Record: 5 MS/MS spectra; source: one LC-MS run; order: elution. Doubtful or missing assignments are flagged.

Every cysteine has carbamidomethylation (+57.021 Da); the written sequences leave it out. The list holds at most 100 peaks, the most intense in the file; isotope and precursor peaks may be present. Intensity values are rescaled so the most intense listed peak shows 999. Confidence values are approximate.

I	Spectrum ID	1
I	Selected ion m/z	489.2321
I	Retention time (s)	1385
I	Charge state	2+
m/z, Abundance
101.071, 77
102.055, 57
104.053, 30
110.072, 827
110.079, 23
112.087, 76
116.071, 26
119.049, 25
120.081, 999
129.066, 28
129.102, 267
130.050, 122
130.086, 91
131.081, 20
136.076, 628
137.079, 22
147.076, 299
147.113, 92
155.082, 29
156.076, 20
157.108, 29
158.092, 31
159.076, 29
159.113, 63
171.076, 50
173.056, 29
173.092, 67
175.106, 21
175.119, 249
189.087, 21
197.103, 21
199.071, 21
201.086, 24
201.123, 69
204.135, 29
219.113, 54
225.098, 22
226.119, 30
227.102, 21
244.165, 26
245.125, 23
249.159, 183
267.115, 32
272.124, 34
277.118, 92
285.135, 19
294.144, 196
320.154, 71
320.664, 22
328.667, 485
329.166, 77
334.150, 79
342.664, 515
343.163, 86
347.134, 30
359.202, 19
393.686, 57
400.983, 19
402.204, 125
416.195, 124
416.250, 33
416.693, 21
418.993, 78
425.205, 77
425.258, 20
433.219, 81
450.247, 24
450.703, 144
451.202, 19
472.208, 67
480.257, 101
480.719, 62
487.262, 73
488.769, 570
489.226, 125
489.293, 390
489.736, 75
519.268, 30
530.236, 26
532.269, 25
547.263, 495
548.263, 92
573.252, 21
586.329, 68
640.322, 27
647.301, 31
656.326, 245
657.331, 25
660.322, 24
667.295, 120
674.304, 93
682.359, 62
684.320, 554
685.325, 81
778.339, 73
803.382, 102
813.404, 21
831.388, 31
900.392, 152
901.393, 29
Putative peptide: RFENHFQ
Match confidence: leaning, 75%
Alternatives: something unlisted (doubtful, 25%)
Precursor neutral mass: 976.450 Da
Peak annotations:
ion	m/z
y1	147.08
y2	294.14
b3	433.22
b4	547.26
b5	684.32
b5²⁺	342.66
b6	831.39
b6²⁺	416.20
y1-H2O	129.07
y1-NH3	130.05
y2-NH3	277.12
b4-NH3	530.24
b5-NH3	667.30
b5-NH3²⁺	334.15
a4	519.27
a5	656.33
precursor-NH3²⁺	480.72
int(HF)	285.14
immonium Q	101.07
immonium E	102.06
immonium H	110.07
immonium R-NH3	112.09
immonium F	120.08
b5²⁺+i	343.16
b6²⁺+i	416.69
b4+i	548.26
a5+i	657.33
b5+i	685.33

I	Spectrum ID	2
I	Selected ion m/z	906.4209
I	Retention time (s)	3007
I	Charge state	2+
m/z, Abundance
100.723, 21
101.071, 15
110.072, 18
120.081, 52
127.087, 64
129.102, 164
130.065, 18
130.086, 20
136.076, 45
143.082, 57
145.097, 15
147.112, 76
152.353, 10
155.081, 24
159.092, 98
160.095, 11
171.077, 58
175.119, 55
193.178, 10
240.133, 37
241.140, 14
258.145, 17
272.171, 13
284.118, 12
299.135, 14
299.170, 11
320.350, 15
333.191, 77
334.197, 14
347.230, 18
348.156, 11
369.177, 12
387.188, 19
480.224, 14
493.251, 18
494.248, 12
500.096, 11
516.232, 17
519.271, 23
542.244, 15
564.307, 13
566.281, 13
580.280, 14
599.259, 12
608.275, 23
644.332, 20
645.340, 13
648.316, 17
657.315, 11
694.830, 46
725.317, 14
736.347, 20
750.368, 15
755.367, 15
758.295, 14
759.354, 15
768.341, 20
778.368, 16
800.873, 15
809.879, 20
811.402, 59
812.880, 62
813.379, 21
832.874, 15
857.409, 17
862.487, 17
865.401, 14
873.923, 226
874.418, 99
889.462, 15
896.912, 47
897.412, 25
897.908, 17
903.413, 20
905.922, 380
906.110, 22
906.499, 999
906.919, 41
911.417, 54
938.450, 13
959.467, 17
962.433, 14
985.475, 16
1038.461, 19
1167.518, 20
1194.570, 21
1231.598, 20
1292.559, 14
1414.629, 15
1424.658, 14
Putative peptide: KEEEKEELM[+15.9949]EWWK as its M+2 isotope
Match confidence: confident, 99%
Matched intensity: 20%
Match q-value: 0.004
Precursor neutral mass: 1810.827 Da (M+2 peak)
Peak annotations:
ion	m/z
y1	147.11
y2	333.19
y3	519.27
y4	648.32
b2	258.15
b3	387.19
b4	516.23
b5	644.33
y1-H2O	129.10
y1-NH3	130.09
y11-NH3²⁺	768.34
y12-NH3²⁺	832.87
b2-H2O	240.13
b3-H2O	369.18
b6-H2O	755.37
precursor-NH3²⁺	896.91
immonium W	159.09
immonium W+i	160.10
y2+i	334.20
b5+i	645.34
precursor-NH3²⁺+i	897.41
precursor-NH3²⁺+2i	897.91

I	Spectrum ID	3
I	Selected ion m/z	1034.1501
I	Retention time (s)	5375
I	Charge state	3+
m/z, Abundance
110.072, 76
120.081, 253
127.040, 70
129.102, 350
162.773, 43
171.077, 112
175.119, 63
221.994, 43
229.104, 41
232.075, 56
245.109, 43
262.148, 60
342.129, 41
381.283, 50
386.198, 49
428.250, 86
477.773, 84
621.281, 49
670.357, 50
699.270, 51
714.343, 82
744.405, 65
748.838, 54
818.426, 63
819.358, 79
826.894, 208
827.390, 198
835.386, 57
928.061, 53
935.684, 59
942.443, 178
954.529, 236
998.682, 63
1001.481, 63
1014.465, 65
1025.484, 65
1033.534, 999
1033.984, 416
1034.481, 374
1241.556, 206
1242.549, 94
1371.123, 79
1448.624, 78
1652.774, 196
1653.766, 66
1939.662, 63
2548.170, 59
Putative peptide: ACKPDLSAETPMFPGN[+0.9840]GDEQPLTENPRK
Match confidence: tentative, 40%
Alternatives: ACKPDLSAETPMFPGNGDEQ[+0.9840]PLTENPRK (doubtful, 5%); something unlisted (tentative, 55%)
Precursor neutral mass: 3099.428 Da
Peak annotations (best match):
ion	m/z
y6	744.41
y8	954.53
y8²⁺	477.77
y15	1652.77
y15²⁺	826.89
y18²⁺	1014.47
y25²⁺	1371.12
b2	232.08
b13	1448.62
y1-H2O	129.10
immonium F	120.08
y15²⁺+i	827.39
y15+i	1653.77

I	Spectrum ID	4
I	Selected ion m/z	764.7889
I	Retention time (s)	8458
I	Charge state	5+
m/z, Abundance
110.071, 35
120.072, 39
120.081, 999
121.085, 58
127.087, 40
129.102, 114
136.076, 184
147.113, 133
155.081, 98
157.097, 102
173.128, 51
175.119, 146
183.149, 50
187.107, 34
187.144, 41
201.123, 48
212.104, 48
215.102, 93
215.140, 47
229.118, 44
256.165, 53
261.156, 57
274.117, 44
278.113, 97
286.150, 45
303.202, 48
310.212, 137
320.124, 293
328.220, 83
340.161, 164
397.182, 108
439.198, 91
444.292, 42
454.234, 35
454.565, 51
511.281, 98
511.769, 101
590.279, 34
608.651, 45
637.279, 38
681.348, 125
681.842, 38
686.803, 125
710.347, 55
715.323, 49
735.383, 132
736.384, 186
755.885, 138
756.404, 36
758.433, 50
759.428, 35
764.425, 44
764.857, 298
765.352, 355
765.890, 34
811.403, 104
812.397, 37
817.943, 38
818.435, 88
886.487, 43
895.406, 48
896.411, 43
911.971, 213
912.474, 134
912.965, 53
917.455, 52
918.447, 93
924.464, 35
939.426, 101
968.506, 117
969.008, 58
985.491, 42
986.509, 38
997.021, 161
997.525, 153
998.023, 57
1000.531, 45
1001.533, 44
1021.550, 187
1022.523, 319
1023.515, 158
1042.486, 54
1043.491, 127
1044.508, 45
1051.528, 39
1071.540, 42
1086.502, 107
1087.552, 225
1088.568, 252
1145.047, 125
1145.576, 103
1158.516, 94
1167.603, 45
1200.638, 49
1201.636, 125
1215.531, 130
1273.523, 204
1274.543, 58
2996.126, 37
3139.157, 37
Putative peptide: GDFFPPERPQQLPHGLGGIGMGLGPGGQ[+0.9840]PIDANHLNK
Match confidence: leaning, 65%
Alternatives: GDFFPPERPQQLPHGLGGIGMGLGPGGQPIDANHLNK as its M+1 isotope (doubtful, 15%); something unlisted (doubtful, 20%)
Precursor neutral mass: 3818.908 Da
Peak annotations (best match):
ion	m/z
y1	147.11
y2	261.16
y7	811.40
y9	1021.55
y9²⁺	511.28
y13²⁺	681.35
y13³⁺	454.57
y23²⁺	1087.55
y34³⁺	1167.60
b3	320.12
b9	1043.49
b19²⁺	1022.52
b22²⁺	1145.05
y1-H2O	129.10
y8-NH3²⁺	454.23
int(GPG)	212.10
immonium H	110.07
immonium F	120.08
immonium F+i	121.09

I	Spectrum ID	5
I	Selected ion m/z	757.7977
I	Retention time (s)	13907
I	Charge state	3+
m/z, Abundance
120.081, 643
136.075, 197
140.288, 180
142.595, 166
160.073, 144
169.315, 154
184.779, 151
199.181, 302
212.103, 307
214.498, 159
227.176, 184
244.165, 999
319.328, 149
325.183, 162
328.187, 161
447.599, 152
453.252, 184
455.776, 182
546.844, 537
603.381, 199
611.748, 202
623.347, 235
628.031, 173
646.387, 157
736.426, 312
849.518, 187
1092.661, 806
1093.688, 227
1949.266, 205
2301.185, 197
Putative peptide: LLLPGVIKTVYNLNDKQIVK as its M+3 isotope
Match confidence: tentative, 40%
Alternatives: LLGGVTIAQGGVLPNIQAVLLPK (doubtful, 20%); something unlisted (tentative, 40%)
Precursor neutral mass: 2270.371 Da (M+3 peak)
Peak annotations (best match):
ion	m/z
y4²⁺	244.17
b2	227.18
a2	199.18
immonium Y	136.08

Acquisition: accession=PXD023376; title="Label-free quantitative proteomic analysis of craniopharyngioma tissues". The sample analysed here came from Homo sapiens. Recorded for this sample: material: tumor tissue; clinical group: adamantinomatous craniopharyngioma. The protein sample was treated with trypsin for digestion. Fragmentation by HCD; spectra measured on Q Exactive Plus.